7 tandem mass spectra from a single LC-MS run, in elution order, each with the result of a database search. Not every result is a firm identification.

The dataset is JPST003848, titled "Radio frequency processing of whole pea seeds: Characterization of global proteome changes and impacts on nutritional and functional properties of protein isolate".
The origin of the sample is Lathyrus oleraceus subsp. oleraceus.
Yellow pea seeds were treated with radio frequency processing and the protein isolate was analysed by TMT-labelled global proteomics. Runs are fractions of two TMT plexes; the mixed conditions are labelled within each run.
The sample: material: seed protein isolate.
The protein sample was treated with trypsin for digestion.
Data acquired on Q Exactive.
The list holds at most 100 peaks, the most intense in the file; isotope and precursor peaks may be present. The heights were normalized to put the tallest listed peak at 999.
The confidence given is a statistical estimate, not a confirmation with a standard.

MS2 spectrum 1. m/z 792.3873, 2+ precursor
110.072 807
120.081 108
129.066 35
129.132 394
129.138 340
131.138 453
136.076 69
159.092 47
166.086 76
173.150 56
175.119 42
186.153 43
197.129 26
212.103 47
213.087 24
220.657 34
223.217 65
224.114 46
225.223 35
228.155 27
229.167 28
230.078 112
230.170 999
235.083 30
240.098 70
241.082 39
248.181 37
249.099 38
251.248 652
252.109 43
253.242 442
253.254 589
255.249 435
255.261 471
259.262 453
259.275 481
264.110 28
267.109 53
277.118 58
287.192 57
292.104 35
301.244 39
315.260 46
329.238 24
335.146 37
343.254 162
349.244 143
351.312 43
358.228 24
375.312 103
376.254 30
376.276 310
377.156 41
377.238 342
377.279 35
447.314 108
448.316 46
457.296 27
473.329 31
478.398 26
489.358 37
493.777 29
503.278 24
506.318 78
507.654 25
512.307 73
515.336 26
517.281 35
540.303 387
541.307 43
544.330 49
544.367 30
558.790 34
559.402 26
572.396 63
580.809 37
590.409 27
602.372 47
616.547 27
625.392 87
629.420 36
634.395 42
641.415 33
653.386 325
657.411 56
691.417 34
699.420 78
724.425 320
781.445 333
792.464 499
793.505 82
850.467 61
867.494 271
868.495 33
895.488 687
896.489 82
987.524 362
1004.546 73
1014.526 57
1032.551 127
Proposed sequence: (+229.16)-FYLAGNHEQEF
How sure: confident
Calculated monoisotopic mass: 1582.7619 Da
Matched intensity: 46%
Termini: one end was not made by the enzyme
Peak assignments: 230.170 whole tag, 110.072 immonium H, 895.488 b6, 131.138 reporter ion, 129.132 reporter ion, 540.303 b2, 377.238 b1, 129.138 reporter ion, 781.445 b5, 653.386 b3, 724.425 b4, 867.494 a6, 349.244 a1, 1032.551 b7, 120.081 immonium F, 625.392 a3, 896.489 b6 13C, 166.086 y1, 512.307 a2, 1004.546 a7, 136.076 immonium Y, 277.118 y2-H2O, 541.307 b2 13C, 868.495 a6 13C

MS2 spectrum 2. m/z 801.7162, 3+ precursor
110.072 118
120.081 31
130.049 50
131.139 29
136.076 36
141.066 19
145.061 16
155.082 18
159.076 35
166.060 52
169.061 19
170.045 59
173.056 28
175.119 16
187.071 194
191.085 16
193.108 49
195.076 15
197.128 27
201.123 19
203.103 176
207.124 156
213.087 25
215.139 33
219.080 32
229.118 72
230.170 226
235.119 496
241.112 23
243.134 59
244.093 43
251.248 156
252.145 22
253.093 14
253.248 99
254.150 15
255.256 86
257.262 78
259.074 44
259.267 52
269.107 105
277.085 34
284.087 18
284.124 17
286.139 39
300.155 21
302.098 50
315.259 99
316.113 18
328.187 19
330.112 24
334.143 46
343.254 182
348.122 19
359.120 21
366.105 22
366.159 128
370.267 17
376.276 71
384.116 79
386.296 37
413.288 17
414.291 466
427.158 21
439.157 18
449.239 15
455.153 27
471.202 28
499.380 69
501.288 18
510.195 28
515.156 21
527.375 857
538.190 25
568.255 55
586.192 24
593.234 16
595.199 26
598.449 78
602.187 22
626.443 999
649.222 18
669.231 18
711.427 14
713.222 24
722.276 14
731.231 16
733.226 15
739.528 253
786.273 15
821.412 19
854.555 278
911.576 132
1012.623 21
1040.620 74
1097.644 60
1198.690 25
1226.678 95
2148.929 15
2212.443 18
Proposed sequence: [+229.1629]-IALVIDGEGELEM[+15.9949]AC[+45.9877]PHMPS
How sure: fairly confident
Protein's organism: Pisum sativum
Peak assignments: 626.443 b4, 527.375 b3, 235.119 internal PH, 414.291 b2, 854.555 b6, 739.528 b5, 230.170 whole tag, 187.071 internal GE, 343.254 b1, 203.103 y2, 207.124 internal PH-CO, 911.576 b7, 366.159 internal PHM, 110.072 immonium H, 269.107 internal HM, 315.259 a1, 1226.678 b10, 384.116 internal C[+45.9877]PH, 598.449 a4, 1040.620 b8, 229.118 internal ID, 499.380 a3, 1097.644 b9, 243.134 internal EL, 568.255 y5, 302.098 internal DGE, 334.143 y3, 259.074 internal EM[+15.9949]-H2O, 244.093 internal GEG, 286.139 internal IDG, 386.296 a2, 159.076 internal GE-CO, 277.085 internal EM[+15.9949], 215.139 internal EL-CO, 219.080 internal M[+15.9949]A, 131.139 reporter ion, 471.202 y4, 173.056 internal DG, 455.153 internal AC[+45.9877]PH, 1198.690 a10, 330.112 internal EM[+15.9949]A-H2O, 241.112 internal HM-CO, 515.156 internal C[+45.9877]PHM, 300.155 internal GEL, 1012.623 a8, 359.120 internal DGEG, 201.123 internal ID-CO, 348.122 internal EM[+15.9949]A, 328.187 internal VID, 169.061 internal GE-H2O, 284.087 internal DGE-H2O, 316.113 internal EGE, 191.085 internal M[+15.9949]A-CO, 145.061 internal DG-CO

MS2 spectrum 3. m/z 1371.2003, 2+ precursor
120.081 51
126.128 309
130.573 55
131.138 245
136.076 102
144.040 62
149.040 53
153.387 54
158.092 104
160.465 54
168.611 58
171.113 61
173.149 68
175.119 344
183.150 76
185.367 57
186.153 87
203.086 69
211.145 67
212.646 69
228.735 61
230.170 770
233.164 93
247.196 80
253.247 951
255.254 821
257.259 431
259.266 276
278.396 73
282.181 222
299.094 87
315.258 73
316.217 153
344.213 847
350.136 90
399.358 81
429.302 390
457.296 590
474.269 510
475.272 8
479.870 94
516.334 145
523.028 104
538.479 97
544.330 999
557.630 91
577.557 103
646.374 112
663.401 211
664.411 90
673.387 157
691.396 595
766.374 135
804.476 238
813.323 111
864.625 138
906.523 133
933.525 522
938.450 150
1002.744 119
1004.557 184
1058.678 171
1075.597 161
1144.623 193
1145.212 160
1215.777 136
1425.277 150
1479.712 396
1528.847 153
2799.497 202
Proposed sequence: (+229.16)-NLSFIEAASVPLAMETAYEGLER picked at isotope +1
How sure: confident
Calculated monoisotopic mass: 2739.3992 Da
Matched intensity: 61%
Protein's organism: Pisum sativum
Peak assignments: 544.330 b3, 344.213 b1, 230.170 whole tag, 691.396 b4, 457.296 b2, 933.525 b6, 474.269 y4, 1479.712 y13, 429.302 a2, 175.119 y1, 126.128 reporter ion, 131.138 reporter ion, 804.476 b5, 282.181 internal PLA, 663.401 a4, 1144.623 b9-H2O, 1004.557 b7, 1075.597 b8, 673.387 b4-H2O, 316.217 a1, 938.450 y8, 516.334 a3, 766.374 y6, 158.092 y1-NH3, 136.076 immonium Y, 350.136 internal YEG, 183.150 internal PL-CO, 203.086 internal AM, 211.145 internal PL, 171.113 internal GL, 120.081 immonium F, 475.272 y4 13C

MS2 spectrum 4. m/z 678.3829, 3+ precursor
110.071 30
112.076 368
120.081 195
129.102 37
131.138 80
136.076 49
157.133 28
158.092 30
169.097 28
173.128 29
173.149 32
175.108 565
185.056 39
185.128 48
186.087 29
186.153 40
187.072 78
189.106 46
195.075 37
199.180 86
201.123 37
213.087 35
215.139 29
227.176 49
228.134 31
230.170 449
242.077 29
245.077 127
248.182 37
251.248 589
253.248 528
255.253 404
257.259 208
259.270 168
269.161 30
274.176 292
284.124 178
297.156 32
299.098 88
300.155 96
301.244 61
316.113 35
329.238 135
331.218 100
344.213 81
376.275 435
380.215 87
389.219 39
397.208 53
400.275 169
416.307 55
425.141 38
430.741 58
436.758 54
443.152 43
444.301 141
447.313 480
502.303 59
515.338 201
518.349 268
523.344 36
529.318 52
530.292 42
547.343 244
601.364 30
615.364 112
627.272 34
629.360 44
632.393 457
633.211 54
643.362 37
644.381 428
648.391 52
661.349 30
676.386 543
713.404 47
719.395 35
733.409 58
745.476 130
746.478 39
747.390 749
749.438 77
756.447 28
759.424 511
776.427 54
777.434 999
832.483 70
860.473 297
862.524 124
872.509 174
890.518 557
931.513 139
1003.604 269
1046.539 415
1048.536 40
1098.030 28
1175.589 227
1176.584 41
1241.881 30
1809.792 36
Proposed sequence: [+229.1629]-TIAECLADELINAAK[+229.1629]
How sure: fairly confident
Peak assignments: 747.390 b5, 447.313 y2, 632.393 y4, 230.170 whole tag, 376.275 y1, 644.381 b4, 1046.539 b8, 860.473 b6, 518.349 y3, 1175.589 b9, 515.338 b3, 444.301 b2, 931.513 b7, 745.476 y5, 615.364 y4-NH3, 331.218 b1, 300.155 internal LAD, 131.138 reporter ion, 832.483 a6, 416.307 a2, 1176.584 b9 13C, 746.478 y5 13C, 316.113 internal ADE, 719.395 a5

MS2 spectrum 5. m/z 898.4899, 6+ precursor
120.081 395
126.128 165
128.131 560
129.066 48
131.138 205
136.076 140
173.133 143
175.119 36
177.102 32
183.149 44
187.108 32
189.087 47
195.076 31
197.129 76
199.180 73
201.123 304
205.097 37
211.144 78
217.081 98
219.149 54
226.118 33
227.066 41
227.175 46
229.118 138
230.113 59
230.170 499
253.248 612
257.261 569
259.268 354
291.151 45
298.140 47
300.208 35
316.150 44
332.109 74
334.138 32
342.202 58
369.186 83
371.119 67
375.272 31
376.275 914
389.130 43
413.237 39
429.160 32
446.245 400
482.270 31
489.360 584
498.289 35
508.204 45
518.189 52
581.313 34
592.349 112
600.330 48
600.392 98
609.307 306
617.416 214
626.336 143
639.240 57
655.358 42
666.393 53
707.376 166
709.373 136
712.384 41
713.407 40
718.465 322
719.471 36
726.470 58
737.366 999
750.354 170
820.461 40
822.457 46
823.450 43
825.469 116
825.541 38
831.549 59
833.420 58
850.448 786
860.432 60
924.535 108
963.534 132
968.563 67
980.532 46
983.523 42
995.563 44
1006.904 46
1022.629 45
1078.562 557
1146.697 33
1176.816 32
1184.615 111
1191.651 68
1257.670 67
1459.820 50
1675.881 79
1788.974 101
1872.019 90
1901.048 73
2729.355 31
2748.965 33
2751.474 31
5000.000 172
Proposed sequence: (+229.16)-TDYQLIDISEDGFVSLLTEN(+0.98)GNTK(+229.16)DDLK(+229.16)LPTDDSLLTQIK(+229.16)
How sure: tentative
Close rivals: (+229.16)-TDYQLIDISEDGFVSLLTENGNTK(+229.16)DDLK(+229.16)LPTDDSLLTQIK(+229.16) picked at isotope +1 (doubtful); (+229.16)-TDYQLIDISEDGFVSLLTENGN(+0.98)TK(+229.16)DDLK(+229.16)LPTDDSLLTQIK(+229.16) (doubtful)
Either deamidation, or the instrument picked a heavier isotope.
Peak assignments for the first candidate: 737.366 b4, 376.275 y1, 850.448 b5, 489.360 y2, 128.131 reporter ion, 1078.562 b7, 230.170 whole tag, 446.245 b2, 120.081 immonium F, 718.465 y4, 609.307 b3, 201.123 internal IS, 617.416 y3, 131.138 reporter ion, 126.128 reporter ion, 136.076 immonium Y, 229.118 internal ID, 709.373 a4, 963.534 b6, 217.081 internal SE, 600.392 y3-NH3, 211.144 internal LP, 332.109 internal SED, 199.180 internal LI-CO, 1191.651 b8, 831.549 y5, 230.113 internal TQ, 342.202 internal LID, 833.420 b5-NH3, 1459.820 y11, 189.087 internal SE-CO, 298.140 internal DIS-H2O, 227.175 internal LI, 822.457 a5, 183.149 internal LP-CO, 316.150 internal DIS, 389.130 internal SEDG, 205.097 internal GF, 719.471 y4 13C, 581.313 a3, 1146.697 y8, 187.108 internal VS, 429.160 internal PTDD, 177.102 internal GF-CO

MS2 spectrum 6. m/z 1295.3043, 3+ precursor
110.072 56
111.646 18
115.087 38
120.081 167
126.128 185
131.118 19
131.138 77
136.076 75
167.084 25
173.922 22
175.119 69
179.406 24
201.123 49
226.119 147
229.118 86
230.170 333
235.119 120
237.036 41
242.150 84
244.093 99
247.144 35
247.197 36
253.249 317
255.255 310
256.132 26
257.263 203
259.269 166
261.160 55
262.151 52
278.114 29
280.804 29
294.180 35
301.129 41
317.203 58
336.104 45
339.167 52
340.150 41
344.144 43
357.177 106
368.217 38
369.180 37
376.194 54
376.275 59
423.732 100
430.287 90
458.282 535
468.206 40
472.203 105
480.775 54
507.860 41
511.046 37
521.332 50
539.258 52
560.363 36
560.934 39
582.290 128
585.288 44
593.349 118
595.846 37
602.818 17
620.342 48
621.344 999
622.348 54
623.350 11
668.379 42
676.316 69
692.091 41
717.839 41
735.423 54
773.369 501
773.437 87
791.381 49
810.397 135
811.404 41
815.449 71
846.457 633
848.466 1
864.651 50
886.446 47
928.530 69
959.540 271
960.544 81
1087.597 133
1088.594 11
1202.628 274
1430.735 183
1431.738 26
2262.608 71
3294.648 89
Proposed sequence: [+229.1629]-K[+100.0160]YPQLQDLDLFVSC[+45.9877]VEINEGALM[+15.9949]LPHYNSR
How sure: tentative
Peak assignments: 621.344 b2, 846.457 b4, 458.282 b1, 773.369 y6, 230.170 whole tag, 1202.628 b7, 959.540 b5, 126.128 reporter ion, 1430.735 b9, 120.081 immonium F, 226.119 internal PQ, 1087.597 b6, 582.290 internal PQLQD, 235.119 internal PH, 593.349 a2, 357.177 internal LQD, 472.203 internal QDLD, 423.732 b4++, 244.093 internal QD, 430.287 a1, 229.118 internal DL, 242.150 internal QL, 960.544 b5 13C, 131.138 reporter ion, 136.076 immonium Y, 175.119 y1, 676.316 y5, 110.072 immonium H, 261.160 internal LF, 376.194 y3, 622.348 b2 13C, 262.151 y2, 539.258 y4, 201.123 internal DL-CO, 886.446 y7, 336.104 internal VSC[+45.9877], 344.144 internal DLD, 237.036 internal SC[+45.9877], 301.129 internal HY, 247.144 internal FV, 278.114 internal YN, 1431.738 b9 13C, 1088.594 b6 13C, 623.350 b2 13C2

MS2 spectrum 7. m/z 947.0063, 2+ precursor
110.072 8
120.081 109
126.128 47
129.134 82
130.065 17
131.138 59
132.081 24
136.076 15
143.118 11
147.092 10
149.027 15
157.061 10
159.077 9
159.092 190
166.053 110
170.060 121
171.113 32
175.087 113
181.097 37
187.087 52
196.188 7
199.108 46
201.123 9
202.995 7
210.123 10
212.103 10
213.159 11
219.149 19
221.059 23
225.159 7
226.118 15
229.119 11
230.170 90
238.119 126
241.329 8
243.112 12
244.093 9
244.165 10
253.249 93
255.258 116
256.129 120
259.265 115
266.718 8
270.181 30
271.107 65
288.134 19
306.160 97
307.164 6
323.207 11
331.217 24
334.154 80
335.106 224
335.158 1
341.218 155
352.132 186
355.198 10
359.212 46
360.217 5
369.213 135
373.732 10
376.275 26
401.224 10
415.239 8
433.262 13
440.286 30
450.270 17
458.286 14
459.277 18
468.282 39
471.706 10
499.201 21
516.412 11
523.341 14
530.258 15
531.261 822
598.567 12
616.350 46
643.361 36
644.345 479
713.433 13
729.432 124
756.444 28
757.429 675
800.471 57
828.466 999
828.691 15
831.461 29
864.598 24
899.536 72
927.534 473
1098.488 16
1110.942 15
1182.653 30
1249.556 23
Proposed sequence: (+229.16)-EGDIIAVPTGIVFWM(+15.99)
How sure: leaning
Close rivals: (+229.16)-EGDIIAVPTGIVFW(+15.99)M (doubtful)
The doubt is over which residue is modified.
Peak assignments for the first candidate: 828.466 b6, 531.261 b3, 757.429 b5, 644.345 b4, 927.534 b7, 159.092 immonium W, 352.132 y2, 369.213 internal AVPT, 238.119 internal PTG-H2O, 729.432 a5, 256.129 internal PTG, 166.053 y1, 120.081 immonium F, 306.160 internal FW-CO, 230.170 whole tag, 129.134 reporter ion, 334.154 internal FW, 899.536 a7, 131.138 reporter ion, 800.471 a6, 126.128 reporter ion, 359.212 b1, 616.350 a4, 199.108 internal PT, 468.282 internal PTGIV, 181.097 internal PT-H2O, 171.113 internal AV, 1182.653 b10, 270.181 internal GIV, 331.217 a1, 499.201 y3, 288.134 y2-CH4SO, 229.119 internal DI, 143.118 internal AV-CO, 213.159 internal IV, 355.198 internal VPTG, 201.123 internal DI-CO, 159.077 internal TG, 307.164 internal FW-CO 13C, 360.217 b1 13C, 335.158 internal FW 13C